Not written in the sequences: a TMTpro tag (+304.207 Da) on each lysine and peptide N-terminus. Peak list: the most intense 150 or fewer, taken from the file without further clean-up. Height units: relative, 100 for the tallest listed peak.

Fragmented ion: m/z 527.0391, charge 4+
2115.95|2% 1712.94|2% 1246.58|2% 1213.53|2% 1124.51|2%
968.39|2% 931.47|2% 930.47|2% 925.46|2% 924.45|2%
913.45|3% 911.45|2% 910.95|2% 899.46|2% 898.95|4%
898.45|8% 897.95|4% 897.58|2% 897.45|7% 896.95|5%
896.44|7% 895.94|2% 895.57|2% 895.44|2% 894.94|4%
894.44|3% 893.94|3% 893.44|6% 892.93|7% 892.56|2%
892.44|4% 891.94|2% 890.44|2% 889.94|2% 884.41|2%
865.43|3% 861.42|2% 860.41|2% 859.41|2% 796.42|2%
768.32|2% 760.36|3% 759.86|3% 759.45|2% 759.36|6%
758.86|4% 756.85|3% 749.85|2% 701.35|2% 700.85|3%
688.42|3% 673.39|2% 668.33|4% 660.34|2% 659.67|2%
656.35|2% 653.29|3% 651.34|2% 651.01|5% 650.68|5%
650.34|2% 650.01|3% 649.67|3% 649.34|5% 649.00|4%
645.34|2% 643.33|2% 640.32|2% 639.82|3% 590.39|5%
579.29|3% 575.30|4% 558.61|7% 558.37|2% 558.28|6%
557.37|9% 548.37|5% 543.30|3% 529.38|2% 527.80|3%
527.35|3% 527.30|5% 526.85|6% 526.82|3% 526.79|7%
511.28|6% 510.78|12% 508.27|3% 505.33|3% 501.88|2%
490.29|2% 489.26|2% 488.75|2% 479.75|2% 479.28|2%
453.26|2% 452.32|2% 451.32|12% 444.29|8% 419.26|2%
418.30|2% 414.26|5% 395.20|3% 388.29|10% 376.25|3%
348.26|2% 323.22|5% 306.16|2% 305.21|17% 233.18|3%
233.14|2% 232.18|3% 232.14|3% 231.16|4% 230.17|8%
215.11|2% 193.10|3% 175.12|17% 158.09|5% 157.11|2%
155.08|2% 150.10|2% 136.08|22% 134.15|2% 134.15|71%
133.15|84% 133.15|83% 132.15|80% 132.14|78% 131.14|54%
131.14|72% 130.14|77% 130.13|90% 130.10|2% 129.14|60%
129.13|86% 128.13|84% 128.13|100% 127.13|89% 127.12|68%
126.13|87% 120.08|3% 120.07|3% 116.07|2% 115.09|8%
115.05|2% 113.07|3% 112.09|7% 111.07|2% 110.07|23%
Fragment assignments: 451.32 = y1, 414.26 = y4^2, 543.30 = y6^2, 700.85 = y9^2, 231.16 = b1^2, 453.26 = b5^2, 510.78 = b6^2, 575.30 = b7^2, 639.82 = b8^2, 668.33 = b9^2, 749.85 = b10^2, 590.39 = y2-NH3, 557.37 = b2-NH3, 688.42 = b3-NH3, 759.45 = b4-NH3, 112.09 = imm(R-NH3), 136.08 = imm(Y), 305.21 = cleaved tag, 126.13 = tag reporter, 127.12 = tag reporter, 127.13 = tag reporter, 128.13 = tag reporter, 128.13 = tag reporter, 129.13 = tag reporter, 129.14 = tag reporter, 130.13 = tag reporter, 130.14 = tag reporter, 131.14 = tag reporter, 131.14 = tag reporter, 132.14 = tag reporter, 132.15 = tag reporter, 133.15 = tag reporter, 133.15 = tag reporter, 134.15 = tag reporter, 134.15 = tag reporter, 452.32 = y1 M+1, 511.28 = b6^2 M+1, 558.37 = b2-NH3 M+1, 640.32 = b8^2 M+1, 701.35 = y9^2 M+1
Proposed sequence: RLMAEDEEGYRK 99%
PTMs: only the fixed ones
Chemical formula: C78[13C]14H151N21[15N]4O28S
Precursor error: +1.9 ppm
Share of listed intensity explained: 78%
Neutral mass: 2104.127 Da
Residues whose order the peaks leave open: L2-M3, A4-E5

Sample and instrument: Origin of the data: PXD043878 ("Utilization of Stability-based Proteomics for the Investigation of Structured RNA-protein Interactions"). Sample from Homo sapiens. Recorded for this sample: strain: LNCaP; material: nuclear lysate. The proteins underwent trypsin digestion. The instrument in this experiment was Orbitrap Exploris 480; ions were fragmented by HCD.